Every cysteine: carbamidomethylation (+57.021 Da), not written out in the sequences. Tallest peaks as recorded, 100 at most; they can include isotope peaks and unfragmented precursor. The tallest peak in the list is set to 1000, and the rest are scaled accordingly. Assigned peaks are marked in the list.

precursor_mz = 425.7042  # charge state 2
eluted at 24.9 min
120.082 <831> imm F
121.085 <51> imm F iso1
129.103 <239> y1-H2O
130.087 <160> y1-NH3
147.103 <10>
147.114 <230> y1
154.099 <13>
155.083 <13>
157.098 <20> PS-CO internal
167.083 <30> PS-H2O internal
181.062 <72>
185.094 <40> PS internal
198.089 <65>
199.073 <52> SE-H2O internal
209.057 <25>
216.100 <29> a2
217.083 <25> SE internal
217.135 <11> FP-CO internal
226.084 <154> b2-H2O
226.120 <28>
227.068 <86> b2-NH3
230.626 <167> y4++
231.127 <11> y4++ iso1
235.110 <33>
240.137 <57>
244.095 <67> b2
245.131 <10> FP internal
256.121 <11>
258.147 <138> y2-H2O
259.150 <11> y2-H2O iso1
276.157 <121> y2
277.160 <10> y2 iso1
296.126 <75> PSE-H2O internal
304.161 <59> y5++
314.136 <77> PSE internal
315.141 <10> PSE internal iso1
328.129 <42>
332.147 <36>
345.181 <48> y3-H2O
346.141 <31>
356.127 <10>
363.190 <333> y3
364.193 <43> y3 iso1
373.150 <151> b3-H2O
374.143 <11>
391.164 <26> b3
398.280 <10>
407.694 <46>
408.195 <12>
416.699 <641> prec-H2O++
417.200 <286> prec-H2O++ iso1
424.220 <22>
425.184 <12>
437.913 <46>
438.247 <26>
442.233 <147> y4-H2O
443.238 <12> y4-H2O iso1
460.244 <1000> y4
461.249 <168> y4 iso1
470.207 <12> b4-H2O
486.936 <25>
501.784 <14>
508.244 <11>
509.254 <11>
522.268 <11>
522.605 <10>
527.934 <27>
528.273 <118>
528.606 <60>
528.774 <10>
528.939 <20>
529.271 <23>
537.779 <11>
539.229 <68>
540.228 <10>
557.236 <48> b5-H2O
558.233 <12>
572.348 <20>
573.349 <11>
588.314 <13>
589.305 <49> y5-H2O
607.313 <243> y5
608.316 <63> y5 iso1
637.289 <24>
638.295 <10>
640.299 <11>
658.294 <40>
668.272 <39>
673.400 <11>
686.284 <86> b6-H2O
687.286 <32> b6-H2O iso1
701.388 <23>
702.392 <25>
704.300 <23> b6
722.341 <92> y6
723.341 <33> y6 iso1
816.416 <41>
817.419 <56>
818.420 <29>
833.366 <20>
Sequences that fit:
  QDFPSEK [very strong, 99%]
Modifications: none; Molecular formula: C37H55N9O14; Calculated mass: 849.3868 Da; Matched intensity: 81%; Organism: Homo sapiens; Observed mass: 849.394 Da; Order not shown by the fragments: none

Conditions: Species: Homo sapiens. Cleaved with trypsin. Fragmented by HCD.